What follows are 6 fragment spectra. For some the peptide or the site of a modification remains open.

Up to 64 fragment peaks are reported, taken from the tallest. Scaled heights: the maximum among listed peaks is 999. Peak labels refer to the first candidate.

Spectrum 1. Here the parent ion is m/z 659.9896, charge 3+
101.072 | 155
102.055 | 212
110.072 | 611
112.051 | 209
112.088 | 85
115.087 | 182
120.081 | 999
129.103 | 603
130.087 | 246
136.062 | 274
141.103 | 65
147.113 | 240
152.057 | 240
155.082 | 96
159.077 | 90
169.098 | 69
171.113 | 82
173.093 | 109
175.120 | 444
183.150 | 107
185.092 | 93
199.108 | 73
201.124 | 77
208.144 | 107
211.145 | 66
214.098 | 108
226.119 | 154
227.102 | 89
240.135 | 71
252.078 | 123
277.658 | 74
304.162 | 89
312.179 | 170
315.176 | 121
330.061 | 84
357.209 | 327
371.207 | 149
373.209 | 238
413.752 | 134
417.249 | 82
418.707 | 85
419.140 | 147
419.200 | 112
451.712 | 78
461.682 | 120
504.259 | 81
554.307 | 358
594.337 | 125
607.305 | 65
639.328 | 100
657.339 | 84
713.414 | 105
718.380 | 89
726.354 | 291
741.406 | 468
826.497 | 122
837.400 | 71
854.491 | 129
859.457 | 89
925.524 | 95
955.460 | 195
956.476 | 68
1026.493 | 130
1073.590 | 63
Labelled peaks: F immonium 120.08, H immonium 110.07, b7-98 741.41, y1 175.12, y4 554.31, y6 726.35, E immonium 102.06, y8 955.46, Q immonium 101.07, b7-98^2 371.21, y9 1026.49, b8-98 854.49, b6-98 594.34, b3 315.18, y7-17^2 419.20, int(AT) 173.09, int(PL-28) 183.15, int(AT-18) 155.08, b9-98 925.52, b2 159.08, y2 304.16, R-17 immonium 112.09, y7-18^2 418.71, y3 417.25, y4^2 277.66, y8 iso1 956.48, int(PL) 211.15, y15^3 607.31
Call: ASRPLS(ph)FIATQGDHLER
Est. probability: 0.98
Calculated monoisotopic mass: 1976.9469 Da | Order not fixed by the main ion series: A1-S2, P4-I8, T10-Q11, G12-D13

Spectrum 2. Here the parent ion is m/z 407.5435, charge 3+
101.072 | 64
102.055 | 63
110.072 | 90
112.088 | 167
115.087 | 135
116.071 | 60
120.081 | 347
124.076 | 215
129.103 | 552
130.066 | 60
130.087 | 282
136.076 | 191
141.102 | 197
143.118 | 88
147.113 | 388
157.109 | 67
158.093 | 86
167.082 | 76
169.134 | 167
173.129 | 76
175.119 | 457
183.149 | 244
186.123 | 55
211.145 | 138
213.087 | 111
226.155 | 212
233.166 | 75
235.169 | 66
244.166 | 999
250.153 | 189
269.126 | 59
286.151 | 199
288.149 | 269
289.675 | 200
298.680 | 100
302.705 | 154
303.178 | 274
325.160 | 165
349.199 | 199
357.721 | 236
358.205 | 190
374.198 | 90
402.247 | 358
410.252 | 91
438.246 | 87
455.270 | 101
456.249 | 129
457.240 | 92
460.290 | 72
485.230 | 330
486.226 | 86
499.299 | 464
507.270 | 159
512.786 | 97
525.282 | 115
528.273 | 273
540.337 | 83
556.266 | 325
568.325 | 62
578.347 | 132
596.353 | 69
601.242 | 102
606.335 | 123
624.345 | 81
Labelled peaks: y4 499.30, y1 175.12, y3 402.25, y2 303.18, y2-17 286.15, y4^2 250.15, R-17 immonium 112.09, b3-18 325.16, b5-98 525.28, b4-18 438.25, y1-17 158.09, b6-98 624.35, y1-18 157.11, Q immonium 101.07, a1 102.06
Call: EGRLS(ph)VPVQR
Est. probability: 0.99
Calculated monoisotopic mass: 1219.6074 Da | Order not fixed by the main ion series: E1-V6

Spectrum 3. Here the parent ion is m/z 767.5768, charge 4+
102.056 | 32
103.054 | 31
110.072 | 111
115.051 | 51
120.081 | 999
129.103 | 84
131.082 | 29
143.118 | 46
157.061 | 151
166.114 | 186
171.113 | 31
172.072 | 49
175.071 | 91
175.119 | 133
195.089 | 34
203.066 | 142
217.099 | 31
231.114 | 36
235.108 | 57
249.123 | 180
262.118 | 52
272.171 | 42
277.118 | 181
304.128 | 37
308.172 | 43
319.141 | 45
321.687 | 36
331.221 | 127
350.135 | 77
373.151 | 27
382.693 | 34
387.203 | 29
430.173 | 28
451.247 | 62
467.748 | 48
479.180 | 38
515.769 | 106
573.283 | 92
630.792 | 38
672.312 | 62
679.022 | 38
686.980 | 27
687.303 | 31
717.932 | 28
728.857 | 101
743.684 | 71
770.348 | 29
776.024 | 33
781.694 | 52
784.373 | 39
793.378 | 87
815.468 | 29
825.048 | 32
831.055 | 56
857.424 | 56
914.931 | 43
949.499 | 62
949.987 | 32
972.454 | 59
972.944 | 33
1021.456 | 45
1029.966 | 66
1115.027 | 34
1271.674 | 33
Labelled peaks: F immonium 120.08, y2^2 166.11, int(FE) 277.12, int(FE-28) 249.12, b2 203.07, y1 175.12, y2 331.22, y9^2 515.77, y13-98^2 728.86, y10^2 573.28, a2 175.07, y14-98^2 793.38, b3 350.14, y18-98^2 1029.97, y12-98^2 672.31, y8^2 451.25, y17-98^2 972.45, y15-98^2 857.42, int(FN) 262.12, int(NG) 172.07, int(GL-28) 143.12, int(FNG) 319.14, y16-98^2 914.93, y11^2 630.79, b4 479.18, y5^2 321.69, y20-98^2 1115.03, y17-98^2 iso1 972.94, E immonium 102.06, int(GL) 171.11
Call: SDFEFNGLDDDKELT(ph)DDEATSPVDRR with an M+1 precursor
Est. probability: 0.95
Calculated monoisotopic mass: 3065.2775 Da | Order not fixed by the main ion series: S1-D2, F5-T15, A19-S21, P22-D24

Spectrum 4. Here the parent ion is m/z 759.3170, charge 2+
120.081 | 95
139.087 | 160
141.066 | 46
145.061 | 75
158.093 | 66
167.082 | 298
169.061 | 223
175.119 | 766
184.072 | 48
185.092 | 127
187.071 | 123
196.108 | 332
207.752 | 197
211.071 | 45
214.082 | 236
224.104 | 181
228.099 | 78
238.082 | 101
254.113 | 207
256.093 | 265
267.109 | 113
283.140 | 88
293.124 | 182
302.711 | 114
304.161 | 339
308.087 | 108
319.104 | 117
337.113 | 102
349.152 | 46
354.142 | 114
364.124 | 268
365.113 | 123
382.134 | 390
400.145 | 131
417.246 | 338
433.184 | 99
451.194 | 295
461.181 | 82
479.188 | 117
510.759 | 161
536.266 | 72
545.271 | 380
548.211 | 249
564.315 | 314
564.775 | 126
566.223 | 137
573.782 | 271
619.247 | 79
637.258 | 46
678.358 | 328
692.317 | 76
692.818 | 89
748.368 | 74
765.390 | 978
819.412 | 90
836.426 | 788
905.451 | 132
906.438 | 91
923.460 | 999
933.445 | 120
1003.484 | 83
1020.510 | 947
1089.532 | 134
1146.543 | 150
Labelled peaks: y8 923.46, y6 765.39, y9 1020.51, y7 836.43, y1 175.12, y10-98^2 545.27, y2 304.16, y3 417.25, y5 678.36, y4 564.32, int(PS-18) 167.08, y11-98^2 573.78, b3-18 256.09, b2-18 169.06, y9^2 510.76, y10-98 1089.53, y8-18 905.45, b5-98 400.15, int(PS) 185.09, b2 187.07, F immonium 120.08, y8-17 906.44, y9-17 1003.48, int(GS) 145.06, y6-17 748.37, y1-17 158.09, int(SNF) 349.15
Call: EGSGS(ph)PSASNFLER
Est. probability: 0.99
Calculated monoisotopic mass: 1516.6195 Da | Order not fixed by the main ion series: E1-G2, S3-S5

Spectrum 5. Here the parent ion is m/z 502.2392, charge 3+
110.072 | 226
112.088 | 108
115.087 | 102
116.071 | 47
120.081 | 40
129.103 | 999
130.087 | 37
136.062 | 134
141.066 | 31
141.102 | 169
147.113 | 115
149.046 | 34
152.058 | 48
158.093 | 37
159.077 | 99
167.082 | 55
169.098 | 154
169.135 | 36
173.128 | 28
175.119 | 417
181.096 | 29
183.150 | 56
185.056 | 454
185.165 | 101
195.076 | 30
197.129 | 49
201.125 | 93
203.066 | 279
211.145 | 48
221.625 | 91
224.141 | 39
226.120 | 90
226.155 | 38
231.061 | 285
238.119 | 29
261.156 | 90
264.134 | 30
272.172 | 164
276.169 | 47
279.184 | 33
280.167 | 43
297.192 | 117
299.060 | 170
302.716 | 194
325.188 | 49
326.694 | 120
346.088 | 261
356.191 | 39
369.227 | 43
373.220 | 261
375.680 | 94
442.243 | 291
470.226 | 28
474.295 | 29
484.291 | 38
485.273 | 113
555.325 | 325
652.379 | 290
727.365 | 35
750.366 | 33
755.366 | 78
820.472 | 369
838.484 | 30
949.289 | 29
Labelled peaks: y1 175.12, y8-98 820.47, y5-98 555.33, y4-98 442.24, y6-98 652.38, b2 231.06, a2 203.07, b3 346.09, y3 373.22, int(PA-28) 141.10, int(PA) 169.10, y6-98^2 326.69, int(KPA) 297.19, R-17 immonium 112.09, y6^2 375.68, y4-98^2 221.63, b7 755.37, int(PL-28) 183.15, int(PL) 211.15, y2 276.17, y3-17 356.19, int(KP) 226.16, y1-17 158.09, a7 727.37, y6 750.37
Call: DDDIKPAPLS(ph)PTR
Est. probability: 0.99
Calculated monoisotopic mass: 1503.6970 Da | Order not fixed by the main ion series: I4-A7, P8-S10

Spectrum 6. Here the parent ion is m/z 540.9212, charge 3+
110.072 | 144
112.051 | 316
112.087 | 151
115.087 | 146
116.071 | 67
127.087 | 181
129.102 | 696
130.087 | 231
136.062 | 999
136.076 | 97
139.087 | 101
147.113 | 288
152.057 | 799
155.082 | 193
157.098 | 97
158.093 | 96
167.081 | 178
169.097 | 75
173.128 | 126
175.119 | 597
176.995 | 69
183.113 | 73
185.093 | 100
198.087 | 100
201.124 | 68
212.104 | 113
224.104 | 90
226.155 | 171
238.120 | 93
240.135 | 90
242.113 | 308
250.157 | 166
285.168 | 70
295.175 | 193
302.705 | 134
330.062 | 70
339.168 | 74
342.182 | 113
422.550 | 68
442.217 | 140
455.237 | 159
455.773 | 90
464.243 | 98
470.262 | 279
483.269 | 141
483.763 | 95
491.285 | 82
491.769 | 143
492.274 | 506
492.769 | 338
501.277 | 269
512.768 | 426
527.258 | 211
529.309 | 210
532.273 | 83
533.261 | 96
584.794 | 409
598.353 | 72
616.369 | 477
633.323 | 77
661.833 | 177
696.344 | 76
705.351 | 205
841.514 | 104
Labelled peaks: y1 175.12, y11-98^2 512.77, y13-98^2 584.79, int(SGP) 242.11, y16-98^2 705.35, y15-98^2 661.83, y4^2 250.16, R-17 immonium 112.09, b5 442.22, a2 173.13, int(GPG) 212.10, y10-98^2 464.24, y1-17 158.09, b3-18 240.14, int(SGP-18) 224.10, y14-98^2 633.32, int(PSGP) 339.17, b2-18 183.11, b2 201.12
Call: LSGPSGPGGSSAS(ph)PARR
Est. probability: 0.70
Other candidates: LSGPSGPGGSS(ph)ASPARR - 0.15; LSGPSGPGGS(ph)SASPARR - 0.15
Localization is not certain.

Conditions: The sample analysed here came from Neurospora crassa. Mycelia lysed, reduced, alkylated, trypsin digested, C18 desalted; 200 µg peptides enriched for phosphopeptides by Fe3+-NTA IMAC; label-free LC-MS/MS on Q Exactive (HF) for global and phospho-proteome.